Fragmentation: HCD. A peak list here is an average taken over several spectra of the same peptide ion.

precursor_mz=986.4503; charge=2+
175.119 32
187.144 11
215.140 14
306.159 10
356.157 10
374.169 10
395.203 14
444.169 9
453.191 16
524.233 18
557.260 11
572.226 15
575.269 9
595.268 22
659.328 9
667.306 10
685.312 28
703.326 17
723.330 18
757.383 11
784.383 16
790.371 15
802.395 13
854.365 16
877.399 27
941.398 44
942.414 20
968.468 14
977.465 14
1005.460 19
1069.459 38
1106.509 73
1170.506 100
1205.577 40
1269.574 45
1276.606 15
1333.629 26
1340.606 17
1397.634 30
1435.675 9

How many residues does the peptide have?
Length: 19 residues.

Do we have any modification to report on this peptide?
Yes. Modification(s): oxidation on M17.

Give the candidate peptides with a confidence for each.
LTDSGTGAVTQSMQAAM[Oxidation]MR
Certainty: highly likely, 85%
Could also be: LTDSGTGAVTQSMQAAMM[Oxidation]R (less likely, 15%)
The fragments leave the site open.

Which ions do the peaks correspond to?
175.119: y1, 187.144: a2, 215.140: b2, 306.159: y2, 453.191: y3, 524.233: y4, 557.260: b6-18, 575.269: b6, 595.268: y5, 659.328: y6-64, 685.312: b8-18, 703.326: b8, 723.330: y6, 784.383: b9-18, 790.371: y7-64, 802.395: b9, 854.365: y7, 877.399: y8-64, 941.398: y8, 942.414: y8 isotope, 1005.460: y9-64, 1069.459: y9, 1106.509: y10-64, 1170.506: y10, 1205.577: y11-64, 1269.574: y11, 1276.606: y12-64, 1333.629: y13-64, 1340.606: y12, 1397.634: y13

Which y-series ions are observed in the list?
y1, y2, y3, y4, y5, y6, y7, y8, y9, y10, y11, y12 and y13.

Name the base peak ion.
m/z 1170.506 is assigned as y10, that is, the last 10 residues (TQSMQAAMMR), charge 1+.

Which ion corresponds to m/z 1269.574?
m/z 1269.574 is assigned as y11, that is, the last 11 residues (VTQSMQAAMMR), charge 1+.

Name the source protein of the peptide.
Tryptophanase (tnaA, P0A853), residues 51 to 69.